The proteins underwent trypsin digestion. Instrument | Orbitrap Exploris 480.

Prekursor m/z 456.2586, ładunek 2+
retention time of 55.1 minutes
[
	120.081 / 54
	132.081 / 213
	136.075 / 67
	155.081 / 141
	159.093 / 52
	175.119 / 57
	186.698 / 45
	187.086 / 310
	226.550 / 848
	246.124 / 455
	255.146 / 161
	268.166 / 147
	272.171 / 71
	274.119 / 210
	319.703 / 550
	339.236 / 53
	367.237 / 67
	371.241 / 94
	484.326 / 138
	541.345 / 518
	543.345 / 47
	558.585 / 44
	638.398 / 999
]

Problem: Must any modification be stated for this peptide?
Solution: Nope.

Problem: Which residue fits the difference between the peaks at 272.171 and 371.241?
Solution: Gap 99.070: valine (V), residue mass 99.068.

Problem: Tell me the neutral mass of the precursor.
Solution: Using (m/z − 1.00728) × 2, the mass is 910.503 Da.

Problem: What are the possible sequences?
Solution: SWPGLVPR, secure, 99%

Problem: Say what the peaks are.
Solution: 155.08 internal-PG, 159.09 imm. W, 175.12 y1, 246.12 a2, 255.15 y2-NH3, 268.17 internal-PGL, 272.17 y2, 274.12 b2, 319.70 y6^2, 367.24 internal-PGLV, 371.24 y3, 484.33 y4, 541.35 y5, 638.40 y6

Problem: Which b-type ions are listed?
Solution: b2.

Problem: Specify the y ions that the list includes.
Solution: y1, y2, y3, y4, y5 and y6.

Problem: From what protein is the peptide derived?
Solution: Pyridoxamine 5'-phosphate oxidase Alr4036 family FMN-binding domain-containing protein (FOMPIDRAFT_1042770, S8E380, Fomitopsis schrenkii), residues 166 to 173.